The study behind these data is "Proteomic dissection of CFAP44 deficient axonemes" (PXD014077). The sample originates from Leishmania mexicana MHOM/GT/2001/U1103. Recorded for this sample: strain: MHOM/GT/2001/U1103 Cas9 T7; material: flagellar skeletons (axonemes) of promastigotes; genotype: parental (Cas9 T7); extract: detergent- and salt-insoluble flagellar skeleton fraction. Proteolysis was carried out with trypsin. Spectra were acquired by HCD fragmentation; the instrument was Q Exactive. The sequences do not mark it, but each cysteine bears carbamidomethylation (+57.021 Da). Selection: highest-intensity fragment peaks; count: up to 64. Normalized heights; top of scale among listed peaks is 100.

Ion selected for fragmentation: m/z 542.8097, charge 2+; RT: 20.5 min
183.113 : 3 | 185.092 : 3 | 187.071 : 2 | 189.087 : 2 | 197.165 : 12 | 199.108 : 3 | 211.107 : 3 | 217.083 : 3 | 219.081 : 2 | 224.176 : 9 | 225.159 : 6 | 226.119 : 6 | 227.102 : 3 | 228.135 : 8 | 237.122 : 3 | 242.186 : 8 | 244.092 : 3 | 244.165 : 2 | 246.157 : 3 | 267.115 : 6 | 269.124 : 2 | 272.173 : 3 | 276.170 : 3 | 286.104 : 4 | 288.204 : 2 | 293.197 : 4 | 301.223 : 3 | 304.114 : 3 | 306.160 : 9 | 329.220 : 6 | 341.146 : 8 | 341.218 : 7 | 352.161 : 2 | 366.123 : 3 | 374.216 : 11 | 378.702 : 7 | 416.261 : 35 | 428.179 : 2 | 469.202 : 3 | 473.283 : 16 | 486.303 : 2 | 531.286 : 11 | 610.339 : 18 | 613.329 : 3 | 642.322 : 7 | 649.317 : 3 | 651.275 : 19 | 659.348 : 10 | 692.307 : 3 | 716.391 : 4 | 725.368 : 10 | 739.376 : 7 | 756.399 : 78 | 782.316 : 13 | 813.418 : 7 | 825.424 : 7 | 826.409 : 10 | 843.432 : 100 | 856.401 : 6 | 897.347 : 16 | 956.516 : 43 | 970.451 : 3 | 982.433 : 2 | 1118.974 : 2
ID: KLSPQDQLR [0.99]
Formula: C46H81N15O15; Share of listed intensity explained: 61%; Bond coverage: 7 of 8; Protein: Uncharacterized protein (LMXM_25_1620, E9AXP2)
Identified fragments: 185.092 -> internal SP, 224.176 -> b2-H2O, 225.159 -> b2-NH3, 226.119 -> internal PQ, 242.186 -> b2, 244.092 -> internal QD, 288.204 -> y2, 301.223 -> a3, 329.220 -> b3, 341.146 -> internal PQD, 378.702 -> y6++, 416.261 -> y3, 428.179 -> internal SPQD, 469.202 -> internal PQDQ, 531.286 -> y4, 642.322 -> y5-NH3, 659.348 -> y5, 739.376 -> y6-NH3, 756.399 -> y6, 825.424 -> y7-H2O, 826.409 -> y7-NH3, 843.432 -> y7, 956.516 -> y8